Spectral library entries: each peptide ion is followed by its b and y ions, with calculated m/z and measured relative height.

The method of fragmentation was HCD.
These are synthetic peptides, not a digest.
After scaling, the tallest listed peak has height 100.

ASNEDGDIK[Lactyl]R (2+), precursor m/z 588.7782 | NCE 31
[159.076,14] "b2", [175.119,100] "y1", [273.119,6] "b3", [330.687,1] "y5^2", [375.235,29] "y2", [388.201,1] "y6^2", [402.162,4] "b4", [452.722,1] "y7^2", [488.319,18] "y3", [501.722,1] "b9^2",
[509.744,2] "y8^2", [517.189,1] "b5", [553.260,7] "y9^2", [603.346,7] "y4", [660.367,39] "y5", [689.237,1] "b7", [775.394,39] "y6", [802.321,1] "b8", [904.437,21] "y7", [1002.437,3] "b9",
[1018.480,11] "y8", [1105.512,1] "y9"

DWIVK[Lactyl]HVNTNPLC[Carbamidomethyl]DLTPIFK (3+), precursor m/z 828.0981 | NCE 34
[147.113,30] "y1", [294.181,42] "y2", [302.114,88] "b2", [415.198,25] "b3", [504.318,100] "y4", [514.266,14] "b4", [605.366,25] "y5", [714.382,12] "b5", [718.450,15] "y6", [766.893,13] "y13^2",
[833.477,19] "y7", [851.441,19] "b6", [950.509,28] "b7", [985.014,13] "y16^2", [1064.552,10] "b8", [1279.643,31] "b10"

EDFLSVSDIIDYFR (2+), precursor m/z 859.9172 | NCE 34
[175.119,100] "y1", [245.077,38] "b2", [392.145,16] "b3", [485.251,25] "y3", [600.278,4] "y4", [607.806,5] "y10^2", [664.348,8] "y11^2", [713.362,6] "y5", [826.446,11] "y6", [941.473,6] "y7",
[1028.505,21] "y8", [1127.573,9] "y9", [1214.605,17] "y10"

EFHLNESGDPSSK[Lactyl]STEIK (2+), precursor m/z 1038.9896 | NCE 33
[147.113,11] "y1", [260.197,16] "y2", [389.239,4] "y3", [414.177,100] "b3", [490.287,10] "y4", [527.261,21] "b4", [577.319,21] "y5", [607.260,1] "b11^2", [641.304,10] "b5", [750.834,1] "b13^2",
[770.347,13] "b6", [777.435,8] "y6", [794.350,1] "b14^2", [857.379,4] "b7", [864.467,7] "y7", [900.934,13] "y16^2", [914.400,2] "b8", [951.499,2] "y8", [974.468,1] "y17^2", [1029.427,27] "b9",
[1048.552,77] "y9", [1126.480,1] "b10", [1163.579,5] "y10", [1213.512,3] "b11", [1220.600,9] "y11", [1300.544,6] "b12", [1307.633,19] "y12", [1436.675,9] "y13", [1500.660,3] "b13", [1550.718,23] "y14",
[1587.692,1] "b14", [1663.802,10] "y15", [1817.782,1] "b16"

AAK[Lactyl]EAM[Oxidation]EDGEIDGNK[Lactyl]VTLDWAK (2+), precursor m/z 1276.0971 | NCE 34
[147.113,26] "y1", [218.150,25] "y2", [343.198,72] "b3", [404.229,32] "y3", [472.240,29] "b4", [519.256,48] "y4", [543.277,17] "b5", [632.340,29] "y5", [733.388,100] "y6", [819.355,15] "b7",
[832.456,41] "y7", [1203.637,30] "y10", [1318.664,42] "y11", [1431.748,24] "y12", [1617.812,17] "y14", [1732.839,31] "y15"

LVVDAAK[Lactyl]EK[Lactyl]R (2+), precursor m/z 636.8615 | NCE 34
[175.119,30] "y1", [213.160,50] "b2", [312.228,2] "b3", [375.235,13] "y2", [388.219,2] "y5^2", [423.738,4] "y6^2", [427.255,4] "b4", [481.251,2] "y7^2", [504.278,15] "y3", [704.394,24] "y4",
[775.431,36] "y5", [846.468,47] "y6", [961.495,75] "y7", [1060.563,100] "y8", [1098.604,9] "b9", [1159.632,6] "y9"

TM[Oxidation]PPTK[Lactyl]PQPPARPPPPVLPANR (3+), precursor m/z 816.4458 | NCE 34
[175.119,23] "y1", [249.090,19] "b2", [529.311,4] "y10^2", [691.407,3] "y13^2", [739.933,19] "y14^2", [766.457,3] "y7", [852.489,73] "y16^2", [952.547,9] "y17^2", [1003.071,12] "y18^2", [1051.597,28] "y19^2",
[1057.615,17] "y10", [1100.124,100] "y20^2"

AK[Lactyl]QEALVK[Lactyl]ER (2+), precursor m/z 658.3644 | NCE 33
[175.119,18] "y1", [272.160,41] "b2", [304.162,9] "y2", [400.219,10] "b3", [504.278,25] "y3", [529.262,5] "b4", [600.299,3] "b5", [603.346,30] "y4", [716.430,27] "y5", [787.467,42] "y6",
[916.510,58] "y7", [1044.568,100] "y8"

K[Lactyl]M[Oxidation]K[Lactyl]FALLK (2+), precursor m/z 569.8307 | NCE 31
[147.113,100] "y1", [260.197,52] "y2", [296.197,1] "y5^2", [348.159,38] "b2", [373.281,15] "y3", [383.694,2] "b5^2", [444.318,24] "y4", [469.773,1] "y7^2", [496.778,1] "b7^2", [548.275,13] "b3",
[591.386,21] "y5", [695.343,14] "b4", [766.380,27] "b5", [791.503,44] "y6", [879.464,19] "b6", [938.538,16] "y7", [992.549,7] "b7"

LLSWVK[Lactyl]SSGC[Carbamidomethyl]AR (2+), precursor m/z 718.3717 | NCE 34
[175.119,100] "y1", [227.175,41] "b2", [314.207,35] "b3", [463.208,7] "y4"

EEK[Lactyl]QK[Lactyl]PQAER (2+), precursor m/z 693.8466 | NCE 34
[175.119,21] "y1", [259.092,3] "b2", [300.659,1] "y5^2", [304.162,6] "y2", [375.199,8] "y3", [400.717,1] "y6^2", [459.209,8] "b3", [503.257,4] "y4", [564.804,3] "y8^2", [600.310,100] "y5",
[629.325,5] "y9^2", [800.426,34] "y6", [928.485,29] "y7", [1128.601,10] "y8"

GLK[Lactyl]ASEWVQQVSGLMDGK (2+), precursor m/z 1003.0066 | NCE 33
[147.113,30] "y1", [171.113,18] "b2", [204.134,35] "y2", [319.161,39] "y3", [371.229,100] "b3", [442.266,20] "b4", [450.202,32] "y4", [563.286,16] "y5", [620.307,46] "y6", [707.339,92] "y7",
[806.408,53] "y8", [844.420,11] "b7", [934.466,23] "y9", [943.488,10] "b8", [1062.525,39] "y10", [1161.593,65] "y11", [1347.673,71] "y12", [1476.715,16] "y13", [1563.747,26] "y14", [1634.784,23] "y15"

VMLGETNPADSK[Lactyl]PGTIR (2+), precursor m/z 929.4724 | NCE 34
[175.119,8] "y1", [231.116,23] "b2", [288.203,3] "y2", [344.200,2] "b3", [389.251,2] "y3", [401.222,1] "b4", [446.272,3] "y4", [530.264,2] "b5", [543.325,54] "y5", [557.299,6] "y10^2",
[631.312,2] "b6", [743.441,8] "y6", [745.355,1] "b7", [830.473,42] "y7", [945.500,15] "y8", [1016.537,10] "y9", [1113.590,100] "y10", [1227.633,23] "y11", [1328.680,23] "y12", [1457.723,4] "y13",
[1514.745,13] "y14", [1627.829,6] "y15"

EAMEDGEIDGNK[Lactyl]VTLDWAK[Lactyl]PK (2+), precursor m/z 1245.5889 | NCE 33
[147.113,18] "y1", [201.087,33] "b2", [244.166,100] "y2", [332.127,12] "b3", [444.282,64] "y3", [461.170,8] "b4", [515.319,27] "y4", [576.197,8] "b5", [633.218,9] "b6", [701.398,57] "y5",
[762.261,15] "b7", [816.425,29] "y6", [929.509,23] "y7", [1030.557,63] "y8", [1129.625,32] "y9", [1329.741,18] "y10", [1500.806,26] "y12", [1615.833,36] "y13", [1728.917,8] "y14"